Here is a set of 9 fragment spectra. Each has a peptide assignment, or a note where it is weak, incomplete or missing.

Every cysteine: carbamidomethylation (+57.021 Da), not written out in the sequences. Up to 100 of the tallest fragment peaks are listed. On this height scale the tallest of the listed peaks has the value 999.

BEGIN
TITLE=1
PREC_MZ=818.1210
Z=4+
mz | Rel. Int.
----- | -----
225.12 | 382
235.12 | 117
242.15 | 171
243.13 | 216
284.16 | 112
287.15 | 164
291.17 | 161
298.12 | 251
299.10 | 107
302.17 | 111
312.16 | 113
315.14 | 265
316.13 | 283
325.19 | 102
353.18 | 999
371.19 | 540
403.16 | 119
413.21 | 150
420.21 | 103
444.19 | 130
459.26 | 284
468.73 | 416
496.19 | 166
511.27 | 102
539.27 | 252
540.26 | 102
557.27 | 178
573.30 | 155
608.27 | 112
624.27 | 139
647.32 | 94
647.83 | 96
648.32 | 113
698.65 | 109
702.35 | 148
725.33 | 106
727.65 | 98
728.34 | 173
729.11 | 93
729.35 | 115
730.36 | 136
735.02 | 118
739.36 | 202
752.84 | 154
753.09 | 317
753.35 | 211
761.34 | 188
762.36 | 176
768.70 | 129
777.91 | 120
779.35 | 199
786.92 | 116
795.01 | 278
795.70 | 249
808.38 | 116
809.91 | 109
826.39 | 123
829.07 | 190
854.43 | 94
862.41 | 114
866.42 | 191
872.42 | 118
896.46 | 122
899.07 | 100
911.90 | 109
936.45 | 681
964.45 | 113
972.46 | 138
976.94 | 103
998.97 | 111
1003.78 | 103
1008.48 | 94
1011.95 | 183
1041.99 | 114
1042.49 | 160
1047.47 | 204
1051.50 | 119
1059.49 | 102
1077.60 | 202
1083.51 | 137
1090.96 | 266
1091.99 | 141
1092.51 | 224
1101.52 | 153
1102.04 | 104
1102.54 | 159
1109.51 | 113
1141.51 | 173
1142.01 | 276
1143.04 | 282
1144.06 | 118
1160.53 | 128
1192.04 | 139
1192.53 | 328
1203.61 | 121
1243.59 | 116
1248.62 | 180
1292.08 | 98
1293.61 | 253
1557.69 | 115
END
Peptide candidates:
#1 EIQWESLTTSAAEGAHPS[Phospho]PLM[Oxidation]PHENPASGK isolated at M+1 (confidence 99%)
Modifications: phosphorylation on S18 and oxidation on M21; Matched intensity: 62%; Protein: G-protein coupled receptor 143 (GPR143, P51810)
Ions assigned: 225.12: b2-H2O, 235.12: int. HP, 242.15: int. IQ, 243.13: b2, 284.16: int. SLT-H2O, 287.15: y6^2, 291.17: y3, 298.12: int. WE-H2O, 302.17: int. SLT, 315.14: int. QW, 316.13: int. WE, 353.18: b3-H2O, 371.19: b3, 403.16: int. WES, 420.21: y8^2, 444.19: int. QWE, 459.26: y5, 468.73: y9^2, 539.27: b4-H2O, 540.26: b4-NH3, 557.27: b4, 573.30: y6, 608.27: y17^3, 647.32: y12^2, 647.83: y12^2+i, 648.32: y12^2+2i, 698.65: y20^3, 702.35: y7, 725.33: y27^4, 727.65: y21^3, 730.36: y14-H3PO4^2, 761.34: y22^3, 779.35: y14^2, 795.01: y23^3, 911.90: y17^2, 936.45: y9, 1011.95: y19^2, 1041.99: y21-H3PO4^2, 1042.49: y21-H3PO4^2+i, 1047.47: y20^2, 1083.51: y10, 1090.96: y21^2, 1092.51: y22-H3PO4^2, 1109.51: y22-CH4SO^2, 1141.51: y22^2, 1142.01: y22^2+i, 1143.04: y23-H3PO4^2, 1192.04: y23^2, 1192.53: y23^2+i, 1292.08: y25^2, 1293.61: y12, 1557.69: y14

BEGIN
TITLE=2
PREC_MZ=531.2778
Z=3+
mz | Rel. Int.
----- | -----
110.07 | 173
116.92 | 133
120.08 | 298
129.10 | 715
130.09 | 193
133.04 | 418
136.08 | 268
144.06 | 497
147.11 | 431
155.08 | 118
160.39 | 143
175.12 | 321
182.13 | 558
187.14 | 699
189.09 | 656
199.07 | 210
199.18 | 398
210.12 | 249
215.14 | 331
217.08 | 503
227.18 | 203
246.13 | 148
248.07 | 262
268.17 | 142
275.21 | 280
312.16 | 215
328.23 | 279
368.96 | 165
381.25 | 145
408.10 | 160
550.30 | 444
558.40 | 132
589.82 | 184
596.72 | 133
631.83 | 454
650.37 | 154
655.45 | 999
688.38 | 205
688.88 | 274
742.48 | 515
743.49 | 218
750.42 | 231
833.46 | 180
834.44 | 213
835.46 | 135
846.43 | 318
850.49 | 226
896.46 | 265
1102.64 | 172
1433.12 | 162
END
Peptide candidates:
#1 DTLCSCLSPGLIKK (confidence 99%)
Modifications: only the fixed ones; Precursor error: +0.4 ppm; Matched intensity: 49%; Protein: Fanconi anemia group A protein (FANCA, O15360)
Ions assigned: 129.10: y1-H2O, 130.09: y1-NH3, 133.04: imm. C(cam), 147.11: y1, 189.09: a2, 199.07: b2-H2O, 217.08: b2, 268.17: int. PGL, 275.21: y2, 312.16: b3-H2O, 328.23: y6^2, 381.25: int. PGLI, 408.10: int. CSC, 558.40: y5, 631.83: y11^2, 655.45: y6, 688.38: y12^2, 688.88: y12^2+i, 742.48: y7, 743.49: y7+i, 1102.64: y10

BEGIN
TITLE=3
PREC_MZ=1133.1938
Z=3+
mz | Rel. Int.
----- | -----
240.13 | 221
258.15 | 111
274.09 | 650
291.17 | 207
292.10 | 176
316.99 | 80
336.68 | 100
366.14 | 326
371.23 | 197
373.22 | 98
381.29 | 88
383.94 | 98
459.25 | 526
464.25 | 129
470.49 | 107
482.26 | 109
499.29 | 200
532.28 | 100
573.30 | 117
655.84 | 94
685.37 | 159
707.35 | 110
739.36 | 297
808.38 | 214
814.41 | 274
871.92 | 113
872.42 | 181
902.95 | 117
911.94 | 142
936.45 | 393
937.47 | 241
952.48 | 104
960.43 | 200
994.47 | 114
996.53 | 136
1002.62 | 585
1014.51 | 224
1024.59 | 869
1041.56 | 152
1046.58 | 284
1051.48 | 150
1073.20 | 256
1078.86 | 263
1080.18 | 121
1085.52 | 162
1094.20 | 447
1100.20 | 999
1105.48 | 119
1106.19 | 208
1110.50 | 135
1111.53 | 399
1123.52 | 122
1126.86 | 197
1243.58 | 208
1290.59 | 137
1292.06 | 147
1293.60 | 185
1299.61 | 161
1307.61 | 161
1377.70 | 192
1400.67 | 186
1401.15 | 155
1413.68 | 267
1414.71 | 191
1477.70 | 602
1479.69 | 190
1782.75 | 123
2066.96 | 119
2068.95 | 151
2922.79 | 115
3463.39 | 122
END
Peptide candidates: no reliable match

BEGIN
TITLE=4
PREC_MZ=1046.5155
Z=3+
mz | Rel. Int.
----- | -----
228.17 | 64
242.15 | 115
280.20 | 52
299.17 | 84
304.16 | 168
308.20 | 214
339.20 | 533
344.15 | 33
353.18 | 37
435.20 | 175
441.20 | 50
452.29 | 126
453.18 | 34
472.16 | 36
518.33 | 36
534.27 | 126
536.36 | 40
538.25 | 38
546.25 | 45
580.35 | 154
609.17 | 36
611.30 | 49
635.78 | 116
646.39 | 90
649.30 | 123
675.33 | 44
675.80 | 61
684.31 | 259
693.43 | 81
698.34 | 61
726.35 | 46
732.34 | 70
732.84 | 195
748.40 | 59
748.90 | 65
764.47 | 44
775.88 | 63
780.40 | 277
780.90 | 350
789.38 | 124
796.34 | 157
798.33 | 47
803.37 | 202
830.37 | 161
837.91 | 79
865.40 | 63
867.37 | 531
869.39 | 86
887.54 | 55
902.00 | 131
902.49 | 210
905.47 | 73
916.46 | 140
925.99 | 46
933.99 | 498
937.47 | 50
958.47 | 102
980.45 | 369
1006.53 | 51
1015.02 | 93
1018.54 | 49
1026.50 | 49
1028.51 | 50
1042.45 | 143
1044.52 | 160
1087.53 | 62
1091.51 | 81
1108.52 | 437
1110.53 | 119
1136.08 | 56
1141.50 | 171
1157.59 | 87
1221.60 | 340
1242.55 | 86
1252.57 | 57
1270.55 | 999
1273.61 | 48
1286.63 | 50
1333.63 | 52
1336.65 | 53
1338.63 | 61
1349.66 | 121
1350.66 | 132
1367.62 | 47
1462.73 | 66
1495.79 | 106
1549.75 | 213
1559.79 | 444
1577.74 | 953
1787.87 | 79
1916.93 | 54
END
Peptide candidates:
#1 VDENDTRPDVEPPLPLQIQIAM[Oxidation]DVMER isolated at M+1 (confidence 99%)
Modifications: oxidation on M22; Matched intensity: 85%; Protein: TELO2-interacting protein 1 homolog (TTI1, O43156)
Ions assigned: 242.15: int. LQ, 304.16: y2, 308.20: int. PPL, 339.20: int. PLQ, 344.15: b3, 435.20: y3, 441.20: int. PDVE, 452.29: int. LPLQ, 518.33: int. PPLPL, 534.27: y4, 538.25: int. PDVEP, 546.25: y9-NH3^2, 580.35: int. PLQIQ, 611.30: y10^2, 635.78: b11^2, 646.39: int. PPLPLQ, 649.30: y5, 675.33: y11^2, 675.80: b12-NH3^2, 684.31: b12^2, 693.43: int. PLQIQI, 732.34: y6-CH4SO, 732.84: b13^2, 748.40: y13-CH4SO^2, 748.90: y13-CH4SO^2+i, 780.40: y13^2, 780.90: y13^2+i, 789.38: b14^2, 796.34: y6, 803.37: y7-CH4SO, 830.37: b7, 837.91: b15^2, 867.37: y7, 902.00: y16-CH4SO^2, 902.49: y16-CH4SO^2+i, 916.46: y8-CH4SO, 933.99: y16^2, 958.47: b17^2, 980.45: y8, 1015.02: b18^2, 1042.45: b9, 1044.52: y9-CH4SO, 1108.52: y9, 1141.50: b10, 1157.59: y10-CH4SO, 1221.60: y10, 1242.55: a11, 1270.55: b11, 1349.66: y11, 1350.66: y11+i, 1367.62: b12, 1462.73: y12, 1495.79: y13-CH4SO, 1549.75: a14, 1559.79: y13, 1577.74: b14, 1787.87: b16

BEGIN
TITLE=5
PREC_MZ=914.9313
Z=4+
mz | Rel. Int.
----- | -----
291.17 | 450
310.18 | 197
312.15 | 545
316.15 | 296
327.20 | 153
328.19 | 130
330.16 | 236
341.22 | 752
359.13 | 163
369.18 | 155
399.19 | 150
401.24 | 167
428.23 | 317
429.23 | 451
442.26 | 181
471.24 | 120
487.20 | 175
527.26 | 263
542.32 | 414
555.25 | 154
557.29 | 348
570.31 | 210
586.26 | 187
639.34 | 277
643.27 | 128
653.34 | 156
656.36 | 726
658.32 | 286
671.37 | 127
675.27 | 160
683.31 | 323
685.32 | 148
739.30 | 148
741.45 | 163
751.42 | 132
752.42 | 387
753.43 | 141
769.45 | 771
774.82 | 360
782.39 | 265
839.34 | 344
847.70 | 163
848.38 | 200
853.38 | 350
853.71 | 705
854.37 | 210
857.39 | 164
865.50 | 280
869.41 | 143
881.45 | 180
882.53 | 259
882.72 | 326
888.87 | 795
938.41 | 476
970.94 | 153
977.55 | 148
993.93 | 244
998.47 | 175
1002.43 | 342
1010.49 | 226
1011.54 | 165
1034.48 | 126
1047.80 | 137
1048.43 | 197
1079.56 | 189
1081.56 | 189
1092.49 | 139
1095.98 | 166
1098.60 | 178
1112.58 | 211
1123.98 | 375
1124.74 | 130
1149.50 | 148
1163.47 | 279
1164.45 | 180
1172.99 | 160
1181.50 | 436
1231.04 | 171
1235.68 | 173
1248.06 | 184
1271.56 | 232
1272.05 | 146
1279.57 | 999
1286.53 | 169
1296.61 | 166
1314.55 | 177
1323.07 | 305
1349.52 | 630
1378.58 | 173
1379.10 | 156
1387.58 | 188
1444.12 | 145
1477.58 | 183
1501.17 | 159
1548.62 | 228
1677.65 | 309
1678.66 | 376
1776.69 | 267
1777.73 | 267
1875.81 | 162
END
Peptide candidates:
#1 NLLTDVLLESPVDGWQVVEAQGEDNM[Oxidation]ETEHGSK isolated at M+1 (confidence 99%)
Modifications: oxidation on M26; Matched intensity: 72%; Protein: Condensin-2 complex subunit G2 (NCAPG2, Q86XI2)
Ions assigned: 291.17: y3, 312.15: int. PVD, 316.15: int. TDV, 327.20: int. QVV, 328.19: int. DVL, 330.16: int. LTD, 341.22: b3, 359.13: int. DGW, 369.18: int. PVDG, 399.19: int. SPVD, 428.23: y4, 429.23: int. LTDV, 442.26: b4, 471.24: int. GWQV, 487.20: int. DGWQ, 555.25: int. PVDGW, 557.29: b5, 639.34: b6-NH3, 643.27: y12-CH4SO^2, 656.36: b6, 658.32: y6, 675.27: y12^2, 683.31: int. PVDGWQ, 739.30: y13^2, 741.45: a7, 751.42: b7-H2O, 752.42: b7-NH3, 753.43: b7-NH3+i, 769.45: b7, 774.82: y14^2, 839.34: y15^2, 853.38: y23^3, 853.71: y23^3+i, 865.50: b8-NH3, 882.53: b8, 888.87: y16^2, 938.41: y17^2, 993.93: y18-NH3^2, 1002.43: y18^2, 1048.43: y9, 1081.56: b10-NH3, 1098.60: b10, 1123.98: y20^2, 1149.50: y21-CH4SO^2, 1163.47: y10, 1172.99: y21-NH3^2, 1181.50: y21^2, 1231.04: y22^2, 1279.57: y23^2, 1314.55: y24-NH3^2, 1323.07: y24^2, 1349.52: y12, 1378.58: y25-H2O^2, 1379.10: y25-NH3^2, 1387.58: y25^2, 1444.12: y26^2, 1477.58: y13, 1548.62: y14, 1677.65: y15, 1678.66: y15+i, 1875.81: y17

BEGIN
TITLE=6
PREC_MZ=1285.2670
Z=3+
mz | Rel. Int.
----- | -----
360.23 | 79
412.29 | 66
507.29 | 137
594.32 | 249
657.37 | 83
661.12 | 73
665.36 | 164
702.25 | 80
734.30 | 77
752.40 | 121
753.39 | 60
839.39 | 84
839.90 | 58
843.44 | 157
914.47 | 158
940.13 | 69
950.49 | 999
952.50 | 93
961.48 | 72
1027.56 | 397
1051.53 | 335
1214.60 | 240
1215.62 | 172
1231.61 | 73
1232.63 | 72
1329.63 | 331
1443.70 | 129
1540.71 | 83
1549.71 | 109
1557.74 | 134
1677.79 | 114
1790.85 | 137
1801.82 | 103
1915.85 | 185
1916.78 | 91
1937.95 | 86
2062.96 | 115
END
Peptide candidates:
#1 KLGLNMGEAIGM[Oxidation]STEELFNDEDLDYTPTSASFVNK isolated at M+1 (confidence 99%)
Modifications: oxidation on M12; Matched intensity: 82%; Protein: TATA-binding protein-associated factor 172 (BTAF1, O14981)
Ions assigned: 360.23: y3, 412.29: b4, 507.29: y4, 594.32: y5, 657.37: b6, 665.36: y6, 752.40: y7, 839.39: b16^2, 839.90: b16^2+i, 843.44: b8, 914.47: b9, 950.49: y9, 1027.56: b10, 1051.53: y10, 1214.60: y11, 1231.61: b12, 1232.63: b12+i, 1329.63: y12, 1540.71: y14-NH3, 1557.74: y14, 1677.79: b16, 1790.85: b17, 1801.82: y16, 1915.85: y17, 1937.95: b18, 2062.96: y18

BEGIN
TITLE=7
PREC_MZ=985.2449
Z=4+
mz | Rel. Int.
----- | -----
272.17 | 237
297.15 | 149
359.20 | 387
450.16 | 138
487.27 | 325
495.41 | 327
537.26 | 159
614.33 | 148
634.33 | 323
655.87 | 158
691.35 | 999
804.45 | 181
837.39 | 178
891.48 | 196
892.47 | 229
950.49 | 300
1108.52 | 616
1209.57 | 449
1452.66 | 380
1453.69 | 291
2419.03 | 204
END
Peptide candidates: no reliable match

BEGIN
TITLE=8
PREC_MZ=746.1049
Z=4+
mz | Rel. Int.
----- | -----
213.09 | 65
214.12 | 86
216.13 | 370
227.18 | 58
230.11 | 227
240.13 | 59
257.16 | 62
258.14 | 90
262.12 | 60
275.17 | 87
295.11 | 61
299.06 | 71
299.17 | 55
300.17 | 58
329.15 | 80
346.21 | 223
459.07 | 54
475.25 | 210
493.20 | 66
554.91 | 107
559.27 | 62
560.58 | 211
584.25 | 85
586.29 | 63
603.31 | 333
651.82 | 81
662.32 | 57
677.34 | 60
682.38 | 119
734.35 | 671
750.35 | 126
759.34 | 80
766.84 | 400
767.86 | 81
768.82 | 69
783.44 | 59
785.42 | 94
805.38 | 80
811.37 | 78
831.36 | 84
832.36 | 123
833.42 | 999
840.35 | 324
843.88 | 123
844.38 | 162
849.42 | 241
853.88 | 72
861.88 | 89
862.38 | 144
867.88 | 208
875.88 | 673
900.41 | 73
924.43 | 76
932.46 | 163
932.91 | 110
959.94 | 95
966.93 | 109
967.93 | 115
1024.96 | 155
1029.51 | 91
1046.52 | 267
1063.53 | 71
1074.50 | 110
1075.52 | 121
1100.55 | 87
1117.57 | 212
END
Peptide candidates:
#1 SKPDKDLLM[Oxidation]EEDDM[Oxidation]ALANVVMQEAQK isolated at M+1 (confidence 99%)
Modifications: oxidation on M9 and oxidation on M14; Matched intensity: 63%; Protein: Condensin-2 complex subunit D3 (NCAPD3, P42695)
Ions assigned: 213.09: int. PD, 214.12: int. NV, 216.13: b2, 227.18: int. LL, 257.16: y2-H2O, 258.14: y2-NH3, 275.17: y2, 299.17: int. LAN, 329.15: int. QEA, 346.21: y3, 475.25: y4, 560.58: b14^3, 584.25: b15^3, 586.29: y5-NH3, 603.31: y5, 651.82: b11^2, 682.38: int. PDKDLL, 734.35: y6, 766.84: b13^2, 831.36: b14-H2O^2, 833.42: y7, 840.35: b14^2, 875.88: b15^2, 1024.96: b18^2, 1029.51: y9-NH3, 1046.52: y9, 1074.50: b19^2, 1100.55: y10-NH3, 1117.57: y10

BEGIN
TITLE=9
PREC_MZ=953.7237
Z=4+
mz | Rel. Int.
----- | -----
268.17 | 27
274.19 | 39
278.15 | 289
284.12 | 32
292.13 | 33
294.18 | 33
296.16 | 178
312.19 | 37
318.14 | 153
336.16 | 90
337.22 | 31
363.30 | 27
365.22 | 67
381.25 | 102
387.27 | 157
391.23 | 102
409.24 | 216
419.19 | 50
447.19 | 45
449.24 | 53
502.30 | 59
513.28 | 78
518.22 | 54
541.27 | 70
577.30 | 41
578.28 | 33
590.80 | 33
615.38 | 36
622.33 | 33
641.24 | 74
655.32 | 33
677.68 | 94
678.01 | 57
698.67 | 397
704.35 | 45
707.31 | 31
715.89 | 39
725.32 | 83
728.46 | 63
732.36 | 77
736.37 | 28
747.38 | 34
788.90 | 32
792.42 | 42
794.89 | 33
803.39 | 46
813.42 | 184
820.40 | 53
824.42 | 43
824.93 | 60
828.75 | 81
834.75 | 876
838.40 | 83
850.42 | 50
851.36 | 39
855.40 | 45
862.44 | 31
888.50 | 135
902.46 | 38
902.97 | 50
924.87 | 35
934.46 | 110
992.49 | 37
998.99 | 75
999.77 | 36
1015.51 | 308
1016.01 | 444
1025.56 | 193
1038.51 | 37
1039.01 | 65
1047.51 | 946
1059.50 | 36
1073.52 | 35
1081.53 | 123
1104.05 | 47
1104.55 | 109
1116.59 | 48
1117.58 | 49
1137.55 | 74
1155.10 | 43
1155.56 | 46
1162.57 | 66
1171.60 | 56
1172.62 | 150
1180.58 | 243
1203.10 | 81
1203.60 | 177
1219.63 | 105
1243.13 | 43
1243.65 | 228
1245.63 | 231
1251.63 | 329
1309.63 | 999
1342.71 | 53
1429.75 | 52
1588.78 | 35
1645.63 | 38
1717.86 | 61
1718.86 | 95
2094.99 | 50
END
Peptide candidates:
#1 ATYLEM[Oxidation]LDKVEPPTIPEGYAM[Oxidation]SVAFHCLLDLVR isolated at M+1 (confidence 99%)
Modifications: oxidation on M6 and oxidation on M21; Matched intensity: 84%; Protein: Protein MON2 homolog (MON2, Q7Z3U7)
Ions assigned: 274.19: y2, 278.15: int. PPT-H2O, 284.12: int. PEG, 292.13: int. GYA, 294.18: int. PTI-H2O, 296.16: int. PPT, 312.19: int. PTI, 318.14: b3-H2O, 336.16: b3, 387.27: y3, 409.24: int. PPTI, 447.19: int. PEGY, 449.24: b4, 502.30: y4, 513.28: y8^2, 518.22: int. PEGYA, 541.27: b9^2, 578.28: b5, 590.80: b10^2, 615.38: y5, 622.33: y10^2, 655.32: b11^2, 698.67: y18^3, 707.31: b6-H2O, 725.32: b6, 728.46: y6, 736.37: y19^3, 788.90: y13^2, 792.42: y14-CH4SO^2, 824.42: y14^2, 824.93: y14^2+i, 834.75: y22^3, 838.40: b7, 850.42: b15-H2O^2, 888.50: y7, 902.46: y16-CH4SO^2, 902.97: y16-CH4SO^2+i, 934.46: y16^2, 992.49: b18-NH3^2, 998.99: y17^2, 1015.51: y18-CH4SO^2, 1016.01: y18-CH4SO^2+i, 1025.56: y8, 1038.51: y18-H2O^2, 1039.01: y18-NH3^2, 1047.51: y18^2, 1073.52: b19-H2O^2, 1081.53: b9, 1104.05: y19^2, 1104.55: y19^2+i, 1116.59: b10-CH4SO, 1117.58: b10-CH4SO+i, 1162.57: b10-H2O, 1172.62: y9, 1180.58: b10, 1203.10: y21^2, 1203.60: y21^2+i, 1219.63: y22-CH4SO^2, 1243.13: y22-NH3^2, 1243.65: y10, 1245.63: b11-CH4SO, 1251.63: y22^2, 1309.63: b11, 1342.71: y11, 1429.75: y12, 1717.86: b15, 1718.86: b15+i

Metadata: The sample under study is from Homo sapiens. Instrument of acquisition: Q Exactive.